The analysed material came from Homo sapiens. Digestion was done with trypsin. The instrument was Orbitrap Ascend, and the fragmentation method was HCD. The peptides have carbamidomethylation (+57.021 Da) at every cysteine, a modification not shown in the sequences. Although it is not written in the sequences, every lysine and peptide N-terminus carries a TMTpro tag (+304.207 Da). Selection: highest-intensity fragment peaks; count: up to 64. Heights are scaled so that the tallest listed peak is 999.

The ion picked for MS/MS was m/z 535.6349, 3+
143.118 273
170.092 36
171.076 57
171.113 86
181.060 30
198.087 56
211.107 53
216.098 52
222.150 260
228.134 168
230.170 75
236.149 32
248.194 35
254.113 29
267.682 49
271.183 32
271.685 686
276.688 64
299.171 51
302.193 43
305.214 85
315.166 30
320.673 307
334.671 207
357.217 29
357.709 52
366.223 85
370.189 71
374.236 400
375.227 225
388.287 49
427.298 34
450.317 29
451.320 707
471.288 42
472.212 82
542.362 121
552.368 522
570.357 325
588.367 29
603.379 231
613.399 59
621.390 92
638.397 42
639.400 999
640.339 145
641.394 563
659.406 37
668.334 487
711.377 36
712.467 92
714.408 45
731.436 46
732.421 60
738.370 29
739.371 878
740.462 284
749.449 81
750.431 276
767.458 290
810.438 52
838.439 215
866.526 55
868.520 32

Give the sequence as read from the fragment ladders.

The precursor appears at m/z 535.6349 with charge 3+; its neutral mass is 1603.883 Da.

Reading from the C-terminal end, the y series starts at water plus a proton (19.018):
y1 451.320: +432.302 = K(+304.21)
y2 552.368: +101.048 = T
y3 639.400: +87.032 = S
y4 767.458: +128.058 = Q
y5 866.526: +99.068 = V
Whole peptide (MH+) minus the last y ion: 738.36 = residues left unassigned

b series, N-terminal end first, starting from the mass of a proton (1.007):
b1 472.212: +471.205 = S(+79.97) with the terminal +304.21
b3 668.334: +196.122 = a gap consistent with P + V
b4 739.371: +71.037 = A
b5 838.439: +99.068 = V

These singly charged ions give only part of the sequence: S(ph)<196.122>AVQSTK.

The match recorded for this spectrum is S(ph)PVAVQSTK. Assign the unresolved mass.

PV accounts for the 196.122 gap (calc. 196.121).
Peptide mass: 1603.883 Da (calculated).

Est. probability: 0.99
Identified fragments:
639.400	y3
739.371	b4
451.320	y1
641.394	b4-H3PO4
552.368	y2
668.334	b3
570.357	b3-H3PO4
767.458	y4
740.462	b5-H3PO4
750.431	y4-NH3
143.118	internal VA-CO
375.227	y4-H2O^2
838.439	b5
228.134	internal VQ
640.339	a3
621.390	y3-H2O
171.113	internal VA
305.214	tag ion
472.212	b1
749.449	y4-H2O
276.688	y2^2
198.087	internal QS-H2O
866.526	y5
810.438	a5
216.098	internal QS
299.171	internal AVQ
267.682	y2-H2O^2
471.288	b2-H3PO4
711.377	a4
868.520	b6-H3PO4
315.166	internal VQS